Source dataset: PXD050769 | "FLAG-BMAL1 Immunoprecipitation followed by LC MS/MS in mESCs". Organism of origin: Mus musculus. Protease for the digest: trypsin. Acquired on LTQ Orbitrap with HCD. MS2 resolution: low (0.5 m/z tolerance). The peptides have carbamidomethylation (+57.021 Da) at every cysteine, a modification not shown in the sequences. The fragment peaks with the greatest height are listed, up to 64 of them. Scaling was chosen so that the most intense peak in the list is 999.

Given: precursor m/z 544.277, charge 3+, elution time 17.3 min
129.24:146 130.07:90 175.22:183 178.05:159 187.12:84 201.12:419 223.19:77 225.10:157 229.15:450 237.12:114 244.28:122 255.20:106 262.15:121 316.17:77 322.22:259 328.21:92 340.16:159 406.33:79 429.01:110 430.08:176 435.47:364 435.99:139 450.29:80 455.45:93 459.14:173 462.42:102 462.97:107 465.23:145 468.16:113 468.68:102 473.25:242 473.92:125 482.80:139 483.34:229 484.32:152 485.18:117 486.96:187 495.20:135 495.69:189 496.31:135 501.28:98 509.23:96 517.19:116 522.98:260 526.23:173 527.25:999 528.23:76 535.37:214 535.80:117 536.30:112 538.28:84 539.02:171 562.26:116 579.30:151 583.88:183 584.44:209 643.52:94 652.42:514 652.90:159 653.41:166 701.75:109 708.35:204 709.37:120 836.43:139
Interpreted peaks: {"175.22": "y1 +R", "322.22": "y2 +F", "579.30": "y4 +QE", "708.35": "y5 +E", "836.43": "y6 +K", "482.80": "y7^2+ +K", "583.88": "y9^2+ +SN[Deamidated]", "652.42": "y10^2+ +H", "435.47": "y10^3+", "229.15": "b2 +DL", "328.21": "b3 +V", "465.23": "b4 +H", "462.42": "b8^2+", "527.25": "b9^2+ +E", "201.12": "a2", "709.37": "y5 M+1"}
Best candidate: DLVHSN[Deamidated]KKEQEFR
Confidence in the match: 90%
Other contenders: none
Share of listed intensity explained: 41%
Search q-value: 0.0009
Precursor neutral mass: 1629.809 Da
Residues the ladder does not order: D1-L2, S5-N6, Q10-E11